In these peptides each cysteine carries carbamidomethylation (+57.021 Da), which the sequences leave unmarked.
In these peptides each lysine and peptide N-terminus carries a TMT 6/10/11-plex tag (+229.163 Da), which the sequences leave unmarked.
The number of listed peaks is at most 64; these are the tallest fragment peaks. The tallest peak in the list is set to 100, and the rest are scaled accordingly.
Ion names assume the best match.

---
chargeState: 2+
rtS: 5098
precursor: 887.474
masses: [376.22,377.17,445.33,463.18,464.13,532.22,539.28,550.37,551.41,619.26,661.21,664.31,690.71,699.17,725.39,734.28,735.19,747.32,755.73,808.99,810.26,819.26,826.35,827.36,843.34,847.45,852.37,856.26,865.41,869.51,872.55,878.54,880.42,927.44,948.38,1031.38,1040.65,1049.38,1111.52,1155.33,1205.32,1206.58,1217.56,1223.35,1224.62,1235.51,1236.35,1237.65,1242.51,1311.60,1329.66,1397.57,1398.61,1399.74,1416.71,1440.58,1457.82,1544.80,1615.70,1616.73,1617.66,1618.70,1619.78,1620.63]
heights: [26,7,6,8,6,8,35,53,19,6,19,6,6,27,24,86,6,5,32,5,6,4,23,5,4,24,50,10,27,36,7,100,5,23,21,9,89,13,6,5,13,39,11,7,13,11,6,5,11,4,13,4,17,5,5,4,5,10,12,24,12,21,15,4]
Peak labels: y1 = 376.22; y1 isotope = 377.17; b2 = 445.33; b3 = 532.22; y2 = 539.28; b4 = 619.26; y3 = 725.39; b5 = 734.28; b5 isotope = 735.19; y4 = 826.35; y4 isotope = 827.36; b6 = 847.45; prec-H2O(2+) = 878.54; y5 = 927.44; b7 = 948.38; b8-H2O = 1031.38; y6 = 1040.65; b8 = 1049.38; b9-H2O = 1217.56; y8-H2O = 1224.62; b9 = 1235.51; b9 isotope = 1236.35; y8 = 1242.51; y9-H2O = 1311.60; y9 = 1329.66; b10 = 1398.61; b10 isotope = 1399.74; y10-NH3 = 1440.58; y10 = 1457.82
ID: SQSSDLTTWYK - secure, 99%
Molecular formula: C74[13C]8H126N16[15N]2O25; Calculated monoisotopic mass: 1772.9351 Da; Matched intensity: 54%; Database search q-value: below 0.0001; Source protein: HBS1-like protein (Hbs1l, Q69ZS7); Precursor neutral mass: 1772.933 Da; Order not fixed by the main ion series: none

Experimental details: The sample was sourced from Mus musculus. Proteins were subjected to digestion with trypsin. The data were collected using CID fragmentation. Fragment masses are of low resolution, good to about 0.5 m/z.